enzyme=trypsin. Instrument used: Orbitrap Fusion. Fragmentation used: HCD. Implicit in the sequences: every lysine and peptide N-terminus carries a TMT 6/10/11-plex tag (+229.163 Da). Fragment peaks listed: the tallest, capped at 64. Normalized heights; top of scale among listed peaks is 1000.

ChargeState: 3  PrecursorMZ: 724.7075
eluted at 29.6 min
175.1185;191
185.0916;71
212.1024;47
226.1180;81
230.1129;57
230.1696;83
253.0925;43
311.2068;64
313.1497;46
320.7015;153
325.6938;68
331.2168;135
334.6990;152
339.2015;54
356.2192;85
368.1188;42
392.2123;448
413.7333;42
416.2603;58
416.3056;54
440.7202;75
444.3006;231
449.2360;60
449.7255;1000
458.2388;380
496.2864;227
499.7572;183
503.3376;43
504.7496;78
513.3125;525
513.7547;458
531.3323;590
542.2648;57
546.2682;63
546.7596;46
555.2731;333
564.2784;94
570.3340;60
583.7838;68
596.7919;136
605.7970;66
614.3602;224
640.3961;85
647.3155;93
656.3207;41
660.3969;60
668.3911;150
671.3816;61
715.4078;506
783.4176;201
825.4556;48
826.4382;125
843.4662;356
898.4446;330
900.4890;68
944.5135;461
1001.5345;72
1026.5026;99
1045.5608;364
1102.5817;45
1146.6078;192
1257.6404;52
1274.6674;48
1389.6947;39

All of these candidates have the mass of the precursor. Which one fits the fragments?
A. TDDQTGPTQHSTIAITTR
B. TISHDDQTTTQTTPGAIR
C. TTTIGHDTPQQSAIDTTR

TISHDDQTTTQTTPGAIR, listed as B. Compare the matched b and y ions: 3 for A, 23 for B and 3 for C.

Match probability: 99%
Interpreted peaks: {"175.1185": "y1", "212.1024": "int QT-H2O", "226.1180": "int PGA", "230.1129": "int QT", "230.1696": "whole tag", "253.0925": "int HD", "325.6938": "b4-H2O^2", "331.2168": "b1", "334.6990": "b4^2", "339.2015": "int PGAI", "368.1188": "int HDD", "392.2123": "b5^2", "416.2603": "y4", "416.3056": "a2", "440.7202": "b6-H2O^2", "444.3006": "b2", "449.7255": "b6^2", "496.2864": "y5-NH3", "503.3376": "a3", "504.7496": "b7-H2O^2", "513.3125": "y5", "513.7547": "b7^2", "531.3323": "b3", "555.2731": "b8-H2O^2", "564.2784": "b8^2", "605.7970": "b9-H2O^2", "614.3602": "y6", "640.3961": "a4", "656.3207": "b10-H2O^2", "668.3911": "b4", "715.4078": "y7", "783.4176": "b5", "825.4556": "y8-H2O", "826.4382": "y8-NH3", "843.4662": "y8", "898.4446": "b6", "944.5135": "y9", "1026.5026": "b7", "1045.5608": "y10", "1146.6078": "y11", "1257.6404": "y12-NH3", "1274.6674": "y12", "1389.6947": "y13"}